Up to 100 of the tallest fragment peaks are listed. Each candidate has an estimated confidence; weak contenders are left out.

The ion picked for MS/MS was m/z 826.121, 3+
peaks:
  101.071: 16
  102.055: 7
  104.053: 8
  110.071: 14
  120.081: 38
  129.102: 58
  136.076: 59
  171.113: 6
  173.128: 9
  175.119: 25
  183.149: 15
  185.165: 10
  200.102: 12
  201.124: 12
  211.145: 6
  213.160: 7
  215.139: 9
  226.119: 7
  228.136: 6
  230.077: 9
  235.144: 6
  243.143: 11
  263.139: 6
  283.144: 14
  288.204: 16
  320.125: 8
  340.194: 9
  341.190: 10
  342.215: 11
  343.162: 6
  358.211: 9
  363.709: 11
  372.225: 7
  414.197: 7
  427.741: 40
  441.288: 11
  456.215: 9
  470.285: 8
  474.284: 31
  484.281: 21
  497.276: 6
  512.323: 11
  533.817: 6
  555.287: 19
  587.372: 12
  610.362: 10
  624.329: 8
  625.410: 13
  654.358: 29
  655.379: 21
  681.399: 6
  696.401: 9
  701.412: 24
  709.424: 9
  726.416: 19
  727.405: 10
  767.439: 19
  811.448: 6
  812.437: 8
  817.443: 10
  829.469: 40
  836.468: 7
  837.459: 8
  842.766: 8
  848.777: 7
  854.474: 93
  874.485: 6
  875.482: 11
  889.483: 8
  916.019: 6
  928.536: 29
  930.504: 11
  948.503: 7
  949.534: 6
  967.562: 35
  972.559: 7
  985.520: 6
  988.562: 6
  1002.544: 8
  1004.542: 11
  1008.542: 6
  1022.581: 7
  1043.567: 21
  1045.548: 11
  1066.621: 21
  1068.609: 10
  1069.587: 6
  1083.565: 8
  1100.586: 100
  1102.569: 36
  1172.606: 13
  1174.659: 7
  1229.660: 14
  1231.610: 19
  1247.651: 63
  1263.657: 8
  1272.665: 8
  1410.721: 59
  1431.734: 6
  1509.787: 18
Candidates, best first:
- GTKAPSLAQIVYFGDVQNLWIR (very strong, 99%)
Chemical formula: C115H178N30O31
Explained intensity: 61%
Protein: Glycosyl hydrolase family 98 putative carbohydrate binding module (Amuc_1438, B2UKY7)
Protein's organism: Akkermansia muciniphila
Measured neutral mass: 2475.341 Da
Order not fixed by the main ion series: G1-A4, S6-L7
Marked peaks: 101.071 (imm(Q)), 120.081 (imm(F)), 136.076 (imm(Y)), 173.128 (SL-CO internal), 175.119 (y1), 185.165 (IV-CO internal), 200.102 (AQ internal), 201.124 (SL internal), 213.160 (IV internal), 228.136 (b5 2+), 263.139 (b6-NH3 2+), 288.204 (y2), 320.125 (FGD internal), 340.194 (b4-H2O), 343.162 (DVQ internal), 358.211 (b4), 363.709 (b8 2+), 427.741 (b9 2+), 474.284 (y3), 484.281 (b10 2+), 497.276 (PSLAQ internal), 533.817 (b11 2+), 587.372 (y4), 624.329 (y10 2+), 655.379 (b7), 701.412 (y5), 726.416 (b8), 812.437 (y6-NH3), 829.469 (y6), 836.468 (b9-H2O), 837.459 (b9-NH3), 854.474 (b9), 928.536 (y7), 967.562 (b10), 1002.544 (y17-H2O 2+), 1043.567 (y8), 1066.621 (b11), 1083.565 (y9-NH3), 1100.586 (y9), 1229.660 (y10-H2O), 1247.651 (y10), 1410.721 (y11), 1509.787 (y12)

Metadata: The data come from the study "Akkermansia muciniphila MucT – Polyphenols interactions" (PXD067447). Taxonomy: Akkermansia muciniphila ATCC BAA-835. Experimental condition: strain: MucT (ATCC BAA-835); material: cells; medium: basal medium; treatment: vehicle control; time: 21 h. Proteins were cut into peptides with trypsin. Acquisition: HCD on Orbitrap Exploris 480.